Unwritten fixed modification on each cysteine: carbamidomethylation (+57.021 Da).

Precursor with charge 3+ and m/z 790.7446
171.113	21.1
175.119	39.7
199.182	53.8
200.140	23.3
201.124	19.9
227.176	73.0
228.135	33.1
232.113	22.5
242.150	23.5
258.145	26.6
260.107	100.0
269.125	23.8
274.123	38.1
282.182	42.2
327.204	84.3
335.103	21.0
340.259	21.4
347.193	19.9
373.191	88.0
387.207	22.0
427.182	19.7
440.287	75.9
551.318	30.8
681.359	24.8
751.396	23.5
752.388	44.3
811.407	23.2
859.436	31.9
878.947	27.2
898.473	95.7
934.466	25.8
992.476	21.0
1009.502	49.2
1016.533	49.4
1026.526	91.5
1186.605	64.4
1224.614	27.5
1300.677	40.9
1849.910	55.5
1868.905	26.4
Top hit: VCLIQGTVEALNNVHDFIAEK [0.90]
PTMs: only the fixed ones | Chemical formula: C104H168N28O33S | Theoretical neutral mass: 2369.2049 Da | Precursor mass error: +3.0 ppm | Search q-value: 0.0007 | Source protein: NOVA alternative-splicing regulator 2 (nova2, X1WBB9) | Protein positions: 127-147 | Species: Danio rerio | Order not fixed by the main ion series: V1-C2, I4-Q5, G6-V14, H15-I18, A19-K21
Identified fragments:
171.113	21.1 <?>
175.119	39.7 <?>
199.182	53.8 <?>
200.140	23.3 <?>
201.124	19.9 <?>
227.176	73.0 <?>
228.135	33.1 <?>
232.113	22.5 <a2+>
242.150	23.5 <?>
258.145	26.6 <y2-H2O+>
260.107	100.0 <b2+>
269.125	23.8 <?>
274.123	38.1 <?>
282.182	42.2 <?>
327.204	84.3 <?>
335.103	21.0 <?>
340.259	21.4 <?>
347.193	19.9 <y3+>
373.191	88.0 <b3+>
387.207	22.0 <int. CLI>
427.182	19.7 <?>
440.287	75.9 <?>
551.318	30.8 <?>
681.359	24.8 <?>
751.396	23.5 <?>
752.388	44.3 <?>
811.407	23.2 <?>
859.436	31.9 <y7+>
878.947	27.2 <y16++>
898.473	95.7 <?>
934.466	25.8 <y17-NH3++>
992.476	21.0 <?>
1009.502	49.2 <?>
1016.533	49.4 <?>
1026.526	91.5 <?>
1186.605	64.4 <?>
1224.614	27.5 <?>
1300.677	40.9 <?>
1849.910	55.5 <?>
1868.905	26.4 <?>

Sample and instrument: Taxonomy: Danio rerio. Experimental condition: material: regenerating mandible tissue. Digestion protease: trypsin. Instrument = Q Exactive HF. Where isotope peaks gave a fragment's charge, it was converted to its singly charged m/z.